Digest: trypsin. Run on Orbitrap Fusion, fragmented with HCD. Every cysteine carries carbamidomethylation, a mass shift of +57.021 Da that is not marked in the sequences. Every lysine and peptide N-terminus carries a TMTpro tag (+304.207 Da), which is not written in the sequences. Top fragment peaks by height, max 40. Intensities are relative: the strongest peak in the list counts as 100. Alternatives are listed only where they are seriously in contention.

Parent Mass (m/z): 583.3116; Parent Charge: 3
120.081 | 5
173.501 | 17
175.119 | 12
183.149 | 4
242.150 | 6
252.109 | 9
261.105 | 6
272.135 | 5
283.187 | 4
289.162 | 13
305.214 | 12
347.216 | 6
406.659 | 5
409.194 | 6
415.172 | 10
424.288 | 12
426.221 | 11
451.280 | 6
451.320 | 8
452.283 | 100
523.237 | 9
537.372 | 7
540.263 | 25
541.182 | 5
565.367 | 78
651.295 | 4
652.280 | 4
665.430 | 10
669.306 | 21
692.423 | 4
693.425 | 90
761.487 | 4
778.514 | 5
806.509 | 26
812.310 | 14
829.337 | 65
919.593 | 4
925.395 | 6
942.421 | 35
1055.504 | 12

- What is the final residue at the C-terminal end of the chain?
  R (arginine).

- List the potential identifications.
  FLQLLCENHNR, firm, 99%

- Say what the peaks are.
  120.081 = imm(F), 175.119 = y1, 242.150 = internal-LQ, 252.109 = internal-NH, 272.135 = y2-NH3, 289.162 = y2, 305.214 = tag ion, 406.659 = y6-NH3++, 409.194 = y3-NH3, 415.172 = y6++, 424.288 = a1, 426.221 = y3, 452.283 = b1, 523.237 = y4-NH3, 537.372 = a2, 540.263 = y4, 541.182 = internal-CENH, 565.367 = b2, 651.295 = y5-H2O, 652.280 = y5-NH3, 665.430 = a3, 669.306 = y5, 693.425 = b3, 778.514 = a4, 806.509 = b4, 812.310 = y6-NH3, 829.337 = y6, 919.593 = b5, 925.395 = y7-NH3, 942.421 = y7, 1055.504 = y8

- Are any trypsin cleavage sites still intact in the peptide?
  No missed sites.

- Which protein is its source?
  Inositol 1,4,5-trisphosphate-gated calcium channel ITPR1 (Itpr1, P29994), residues 1972 to 1982 (other genes whose proteins hold it: 2).